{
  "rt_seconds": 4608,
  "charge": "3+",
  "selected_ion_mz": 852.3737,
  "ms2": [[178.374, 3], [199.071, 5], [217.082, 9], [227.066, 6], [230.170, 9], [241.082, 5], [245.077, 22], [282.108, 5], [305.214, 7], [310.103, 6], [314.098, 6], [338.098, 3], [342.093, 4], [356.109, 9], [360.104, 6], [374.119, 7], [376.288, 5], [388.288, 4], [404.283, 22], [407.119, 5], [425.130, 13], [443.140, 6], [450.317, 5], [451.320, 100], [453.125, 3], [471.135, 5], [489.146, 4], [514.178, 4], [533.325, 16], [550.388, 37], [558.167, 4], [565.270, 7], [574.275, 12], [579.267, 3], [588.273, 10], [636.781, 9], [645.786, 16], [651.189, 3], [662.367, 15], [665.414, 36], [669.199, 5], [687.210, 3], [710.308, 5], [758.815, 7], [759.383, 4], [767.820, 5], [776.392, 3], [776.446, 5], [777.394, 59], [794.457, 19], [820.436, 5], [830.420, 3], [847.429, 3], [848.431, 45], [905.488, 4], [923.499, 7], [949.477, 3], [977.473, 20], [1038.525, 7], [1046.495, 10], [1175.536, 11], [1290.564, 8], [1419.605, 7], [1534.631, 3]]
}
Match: [TMTpro]-VEEDAES[Phospho]EDEDEEDVK[TMTpro] (very strong)
Intensity explained: 74%; Backbone bonds with an ion: 12 of 15; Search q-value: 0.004; Source protein: Nucleophosmin (Npm1, Q61937); Position in protein: 119-134; Neutral mass: 2554.099 Da; Specificity: one end was not made by the enzyme; Residues the ladder does not order: S7-E10
Peak labels: 217.082 [internal-ED-CO] | 227.066 [internal-ED-H2O] | 245.077 [internal-ED] | 305.214 [tag ion] | 342.093 [internal-DED-H2O] | 356.109 [internal-EED-H2O] | 360.104 [internal-DED] | 374.119 [internal-EED] | 376.288 [a1] | 404.283 [b1] | 451.320 [y1] | 489.146 [internal-EDED] | 533.325 [b2] | 550.388 [y2] | 662.367 [b3] | 665.414 [y3] | 759.383 [b4-H2O] | 776.446 [y4-H2O] | 777.394 [b4] | 794.457 [y4] | 820.436 [a5] | 830.420 [b5-H2O] | 848.431 [b5] | 905.488 [y5-H2O] | 923.499 [y5] | 949.477 [a6] | 977.473 [b6] | 1038.525 [y6] | 1046.495 [b7-H3PO4] | 1175.536 [b8-H3PO4] | 1290.564 [b9-H3PO4] | 1419.605 [b10-H3PO4] | 1534.631 [b11-H3PO4]

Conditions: Species sampled: Mus musculus. Protease: trypsin. Instrument: Orbitrap Fusion Lumos (fragmentation by HCD).